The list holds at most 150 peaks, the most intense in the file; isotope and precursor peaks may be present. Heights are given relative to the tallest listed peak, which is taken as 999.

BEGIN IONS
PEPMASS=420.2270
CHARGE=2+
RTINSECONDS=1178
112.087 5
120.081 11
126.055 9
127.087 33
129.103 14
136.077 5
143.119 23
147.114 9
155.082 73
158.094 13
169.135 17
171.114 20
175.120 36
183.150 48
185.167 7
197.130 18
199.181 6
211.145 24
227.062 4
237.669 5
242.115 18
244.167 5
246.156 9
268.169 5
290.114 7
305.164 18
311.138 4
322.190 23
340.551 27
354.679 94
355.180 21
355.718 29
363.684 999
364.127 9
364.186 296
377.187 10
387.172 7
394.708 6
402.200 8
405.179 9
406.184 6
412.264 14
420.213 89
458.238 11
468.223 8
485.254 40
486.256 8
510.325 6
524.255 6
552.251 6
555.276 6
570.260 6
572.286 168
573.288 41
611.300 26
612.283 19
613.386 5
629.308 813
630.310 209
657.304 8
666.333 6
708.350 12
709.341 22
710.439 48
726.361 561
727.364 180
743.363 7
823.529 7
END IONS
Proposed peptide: IPGSYFR
Est. probability: 99%
Mods: none
Molecular formula: C40H58N10O10
Calculated monoisotopic mass: 838.4337 Da
Share of listed intensity explained: 89%
Cleavages seen: 6 of 6
Residues whose order the peaks leave open: none
Fragment annotation: y_1+ 175.120 | y_2+ 322.190 | y_3+ 485.254 | y_4+ 572.286 | y_5+ 629.308 | y_6+ 726.361 | y_6++ 363.684 | b_2+ 211.145 | b_3+ 268.169 | y_1-NH3+ 158.094 | y_2-NH3+ 305.164 | y_3-NH3+ 468.223 | y_5-H2O+ 611.300 | y_5-NH3+ 612.283 | y_6-H2O+ 708.350 | y_6-NH3+ 709.341 | y_6-H2O++ 354.679 | a_2+ 183.150 | internal PG-CO 127.087 | internal PG 155.082 | internal PGS 242.115 | internal YF 311.138 | internal PGSY 405.179 | internal PGSYF 552.251 | immonium R-NH3 112.087 | immonium F 120.081 | immonium Y 136.077 | y_6-H2O++ isotope 355.180 | y_6++ isotope 364.186 | y_3+ isotope 486.256 | y_4+ isotope 573.288 | y_5+ isotope 630.310 | y_6+ isotope 727.364

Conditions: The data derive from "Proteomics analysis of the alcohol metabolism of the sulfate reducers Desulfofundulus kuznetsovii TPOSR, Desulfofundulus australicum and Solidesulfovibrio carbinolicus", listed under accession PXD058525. Recorded for this sample: material: cells; genotype: wild type; treatment: electron donor: ethanol; dose: 20 mM; medium: sulfate basal medium with cobalt and vitamin B12; time: mid-exponential phase. For digestion, trypsin was used. Spectra were recorded on Orbitrap Exploris 480 using HCD fragmentation.